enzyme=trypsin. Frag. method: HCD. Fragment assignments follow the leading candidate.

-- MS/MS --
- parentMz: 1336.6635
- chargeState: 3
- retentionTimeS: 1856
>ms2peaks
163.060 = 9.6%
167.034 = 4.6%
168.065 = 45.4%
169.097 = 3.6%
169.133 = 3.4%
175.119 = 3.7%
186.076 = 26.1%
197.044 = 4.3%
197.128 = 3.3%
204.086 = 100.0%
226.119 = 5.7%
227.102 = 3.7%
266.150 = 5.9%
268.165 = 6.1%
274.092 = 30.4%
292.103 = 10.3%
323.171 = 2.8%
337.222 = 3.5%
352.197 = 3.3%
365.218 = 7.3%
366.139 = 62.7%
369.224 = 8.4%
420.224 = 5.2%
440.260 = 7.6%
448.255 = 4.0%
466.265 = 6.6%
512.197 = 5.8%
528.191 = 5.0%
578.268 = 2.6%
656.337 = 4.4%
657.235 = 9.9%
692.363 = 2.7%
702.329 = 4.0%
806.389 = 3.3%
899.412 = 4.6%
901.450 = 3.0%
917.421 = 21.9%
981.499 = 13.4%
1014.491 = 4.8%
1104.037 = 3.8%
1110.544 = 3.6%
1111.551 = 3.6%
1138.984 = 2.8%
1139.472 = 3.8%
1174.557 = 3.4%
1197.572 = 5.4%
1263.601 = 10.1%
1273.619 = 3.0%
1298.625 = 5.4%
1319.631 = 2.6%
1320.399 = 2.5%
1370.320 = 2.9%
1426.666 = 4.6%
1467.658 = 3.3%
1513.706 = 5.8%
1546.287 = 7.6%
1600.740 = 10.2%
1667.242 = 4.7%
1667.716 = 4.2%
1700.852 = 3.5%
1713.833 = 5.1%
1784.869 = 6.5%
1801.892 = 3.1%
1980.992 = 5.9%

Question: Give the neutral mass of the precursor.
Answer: The neutral mass is 4006.969 Da, from (m/z − 1.00728) × 3.

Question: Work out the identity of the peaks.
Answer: 175.12 is y1, 266.15 is PPA internal, 268.17 is PAV internal, 323.17 is PQP internal, 352.20 is y3-NH3, 365.22 is PPAV internal, 369.22 is y3, 420.22 is QPPP internal, 440.26 is y4, 466.27 is PPAVT internal, 578.27 is PQHSQ internal, 656.34 is y6, 702.33 is b7, 899.41 is b9-H2O, 901.45 is b18++, 917.42 is b9, 981.50 is y9, 1104.04 is y21++, 1110.54 is y10, 1111.55 is y10 isotope, 1197.57 is y11, 1298.63 is y12, 1319.63 is b13-NH3, 1426.67 is y13, 1513.71 is y14, 1546.29 is y30++, 1600.74 is y15, 1700.85 is b17, 1713.83 is y16, 1784.87 is y17, 1801.89 is b18, 1980.99 is y19

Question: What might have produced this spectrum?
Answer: GGPQPQHSQPPPQPPAVTPEPVALSSQTSEPVESEAPPR (0.99)

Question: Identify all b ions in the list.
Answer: b7, b9, b17 and b18.